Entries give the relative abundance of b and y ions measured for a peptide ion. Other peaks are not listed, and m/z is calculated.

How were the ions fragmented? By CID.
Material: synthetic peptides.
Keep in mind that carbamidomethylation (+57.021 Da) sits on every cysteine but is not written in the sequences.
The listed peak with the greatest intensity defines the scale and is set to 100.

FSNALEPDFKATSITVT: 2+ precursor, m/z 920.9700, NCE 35
320.182,4 = y3
349.151,1 = b3
420.188,5 = b4
433.266,1 = y4
484.277,2 = y9++
520.298,2 = y5
533.272,11 = b5
575.282,1 = b10++
590.316,1 = y11++
621.345,1 = y6
661.325,2 = b12++
662.314,47 = b6
692.383,1 = y7
704.841,5 = b13++
711.380,2 = y13++
759.367,3 = b7
761.383,14 = b14++
811.907,38 = b15++
820.477,6 = y8
847.436,15 = y16++
861.441,80 = b16++
874.394,11 = b8
967.546,7 = y9
1021.463,7 = b9
1082.573,2 = y10
1149.557,6 = b10
1179.626,100 = y11
1220.595,6 = b11
1308.668,27 = y12
1321.642,12 = b12
1408.674,5 = b13
1421.752,8 = y13
1492.789,2 = y14
1521.758,28 = b14
1622.806,3 = b15

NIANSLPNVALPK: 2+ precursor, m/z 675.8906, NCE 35
228.134,11 = b2
244.166,22 = y2
299.171,12 = b3
321.203,1 = y6++
357.250,12 = y3
413.214,5 = b4
428.287,14 = y4
500.246,11 = b5
527.355,1 = y5
562.327,11 = y11++
613.330,38 = b6
641.398,1 = y6
710.383,1 = b7
738.451,100 = y7
824.426,1 = b8
851.535,18 = y8
923.495,7 = b9
938.567,20 = y9
994.532,10 = b10
1052.610,35 = y10
1107.616,44 = b11
1123.647,47 = y11
1204.668,1 = b12

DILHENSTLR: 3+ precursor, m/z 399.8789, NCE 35
144.605,1 = y2++
175.119,1 = y1
195.129,1 = y3++
229.118,12 = b2
238.645,1 = y4++
240.134,1 = b4++
288.203,2 = y2
295.666,1 = y5++
304.656,1 = b5++
342.202,1 = b3
360.188,1 = y6++
361.677,2 = b6++
389.251,2 = y3
405.193,1 = b7++
428.717,3 = y7++
455.717,1 = b8++
476.283,10 = y4
479.261,1 = b4
485.259,100 = y8++
512.259,1 = b9++
541.801,1 = y9++
590.326,1 = y5
608.304,1 = b5
719.368,1 = y6
722.347,1 = b6
809.379,1 = b7
910.427,1 = b8

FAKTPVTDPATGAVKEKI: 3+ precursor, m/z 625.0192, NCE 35
195.123,1 = y3++
219.113,1 = b2
259.171,1 = y4++
260.197,2 = y2
273.158,1 = b5++
308.705,2 = y5++
322.692,1 = b6++
344.224,1 = y6++
347.208,9 = b3
372.734,2 = y7++
373.216,1 = b7++
389.239,2 = y3
423.258,8 = y8++
430.729,6 = b8++
448.255,23 = b4
458.777,1 = y9++
479.256,5 = b9++
507.303,48 = y10++
514.774,6 = b10++
517.334,6 = y4
545.308,2 = b5
564.817,2 = y11++
565.298,8 = b11++
593.809,6 = b12++
615.340,5 = y12++
616.403,8 = y5
629.327,1 = b13++
644.377,3 = b6
664.875,2 = y13++
678.862,1 = b14++
687.440,5 = y6
713.401,100 = y14++
742.909,2 = b15++
744.461,17 = y7
745.424,10 = b7
763.925,51 = y15++
807.430,10 = b16++
827.972,7 = y16++
845.509,14 = y8
860.451,33 = b8
863.491,3 = y17++
871.478,10 = b17++
916.546,3 = y9
957.504,1 = b9
1013.599,12 = y10
1028.541,4 = b10
1128.626,1 = y11
1129.589,1 = b11
1186.610,1 = b12
1229.674,2 = y12
1257.647,1 = b13
1328.742,1 = y13
1356.716,1 = b14
1425.795,1 = y14
1484.811,1 = b15

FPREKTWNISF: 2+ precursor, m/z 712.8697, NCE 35
245.128,1 = b2
253.118,3 = y2
366.202,2 = y3
380.211,1 = b6++
401.230,4 = b3
448.237,7 = y7++
473.251,3 = b7++
480.245,2 = y4
530.272,18 = b4
586.814,100 = b9++
590.809,6 = y9++
630.330,52 = b10++
639.336,22 = y10++
658.367,16 = b5
666.325,4 = y5
759.415,4 = b6
767.372,1 = y6
895.467,4 = y7
945.494,14 = b7
1024.510,2 = y8
1059.537,7 = b8
1172.621,3 = b9
1180.611,1 = y9
1259.653,1 = b10
1277.664,1 = y10

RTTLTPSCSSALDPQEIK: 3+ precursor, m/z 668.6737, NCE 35
195.123,1 = y3++
258.156,2 = b2
259.153,1 = y4++
260.197,8 = y2
287.171,1 = b5++
307.679,3 = y5++
335.698,2 = b6++
359.204,2 = b3
365.193,1 = y6++
389.239,4 = y3
457.253,5 = y8++
459.229,8 = b8++
472.288,9 = b4
500.769,4 = y9++
502.745,7 = b9++
517.298,6 = y4
544.285,9 = y10++
546.261,10 = b10++
573.336,82 = b5
581.780,44 = b11++
614.351,38 = y5
624.300,10 = y11++
638.322,100 = b12++
695.835,36 = b13++
716.343,15 = y13++
729.378,75 = y6
744.362,1 = b14++
757.420,3 = b7
766.867,7 = y14++
808.391,18 = b15++
823.409,8 = y15++
842.462,60 = y7
872.912,39 = b16++
913.499,17 = y8
917.451,5 = b8
924.456,12 = y17++
929.454,63 = b17++
1000.531,10 = y9
1004.483,2 = b9
1087.563,4 = y10
1091.515,3 = b10
1162.552,5 = b11
1275.636,1 = b12
1390.663,1 = b13
1431.678,1 = y13